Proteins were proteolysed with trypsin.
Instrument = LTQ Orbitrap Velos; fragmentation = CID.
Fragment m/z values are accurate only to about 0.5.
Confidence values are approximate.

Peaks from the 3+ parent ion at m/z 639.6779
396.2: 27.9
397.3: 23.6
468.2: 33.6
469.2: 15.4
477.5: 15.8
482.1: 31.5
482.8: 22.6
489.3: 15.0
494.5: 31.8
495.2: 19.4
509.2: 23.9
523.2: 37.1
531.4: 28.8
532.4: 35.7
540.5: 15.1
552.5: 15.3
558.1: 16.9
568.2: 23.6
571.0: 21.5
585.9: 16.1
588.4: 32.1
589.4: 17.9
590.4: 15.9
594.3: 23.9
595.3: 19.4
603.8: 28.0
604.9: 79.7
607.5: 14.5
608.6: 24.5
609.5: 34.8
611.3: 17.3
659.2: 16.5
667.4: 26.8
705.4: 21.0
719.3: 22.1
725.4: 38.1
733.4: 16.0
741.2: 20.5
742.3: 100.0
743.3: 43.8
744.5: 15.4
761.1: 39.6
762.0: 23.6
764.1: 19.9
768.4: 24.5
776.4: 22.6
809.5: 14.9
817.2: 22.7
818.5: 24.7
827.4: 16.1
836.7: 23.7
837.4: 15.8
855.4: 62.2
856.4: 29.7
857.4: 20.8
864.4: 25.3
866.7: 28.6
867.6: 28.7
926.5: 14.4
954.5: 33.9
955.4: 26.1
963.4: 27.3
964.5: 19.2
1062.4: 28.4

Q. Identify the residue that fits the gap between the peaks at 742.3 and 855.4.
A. The gap is 113.1, which matches leucine or isoleucine (L/I), residue mass 113.1.

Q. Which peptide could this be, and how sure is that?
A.
1) K(+8)MQPDQQVVINC(cam)AIVR(+10) | secure

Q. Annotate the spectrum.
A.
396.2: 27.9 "b3+"
397.3: 23.6 "unknown"
468.2: 33.6 "y4+"
469.2: 15.4 "unknown"
477.5: 15.8 "unknown"
482.1: 31.5 "b8++"
482.8: 22.6 "unknown"
489.3: 15.0 "unknown"
494.5: 31.8 "unknown"
495.2: 19.4 "unknown"
509.2: 23.9 "unknown"
523.2: 37.1 "unknown"
531.4: 28.8 "unknown"
532.4: 35.7 "unknown"
540.5: 15.1 "unknown"
552.5: 15.3 "unknown"
558.1: 16.9 "unknown"
568.2: 23.6 "unknown"
571.0: 21.5 "unknown"
585.9: 16.1 "unknown"
588.4: 32.1 "b10++"
589.4: 17.9 "unknown"
590.4: 15.9 "unknown"
594.3: 23.9 "unknown"
595.3: 19.4 "unknown"
603.8: 28.0 "unknown"
604.9: 79.7 "unknown"
607.5: 14.5 "unknown"
608.6: 24.5 "unknown"
609.5: 34.8 "unknown"
611.3: 17.3 "unknown"
659.2: 16.5 "unknown"
667.4: 26.8 "unknown"
705.4: 21.0 "unknown"
719.3: 22.1 "b6-NH3+"
725.4: 38.1 "b12++"
733.4: 16.0 "unknown"
741.2: 20.5 "unknown"
742.3: 100.0 "y6+"
743.3: 43.8 "y6+ isotope"
744.5: 15.4 "unknown"
761.1: 39.6 "b13++ or y13++"
762.0: 23.6 "unknown"
764.1: 19.9 "unknown"
768.4: 24.5 "unknown"
776.4: 22.6 "unknown"
809.5: 14.9 "unknown"
817.2: 22.7 "unknown"
818.5: 24.7 "unknown"
827.4: 16.1 "unknown"
836.7: 23.7 "unknown"
837.4: 15.8 "y7-H2O+"
855.4: 62.2 "y7+"
856.4: 29.7 "y7+ isotope"
857.4: 20.8 "unknown"
864.4: 25.3 "b7+"
866.7: 28.6 "unknown"
867.6: 28.7 "unknown"
926.5: 14.4 "unknown"
954.5: 33.9 "y8+"
955.4: 26.1 "y8+ isotope"
963.4: 27.3 "b8+"
964.5: 19.2 "b8+ isotope"
1062.4: 28.4 "b9+"

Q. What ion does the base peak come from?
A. At m/z 742.3: y6+, corresponding to the last 6 residues (NCAIVR), charge 1+.

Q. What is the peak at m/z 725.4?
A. m/z 725.4 represents b12++, namely the first 12 residues (KMQPDQQVVINC), charge 2+.

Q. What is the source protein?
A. Vasodilator-stimulated phosphoprotein (VASP, P50552), residues 53 to 68.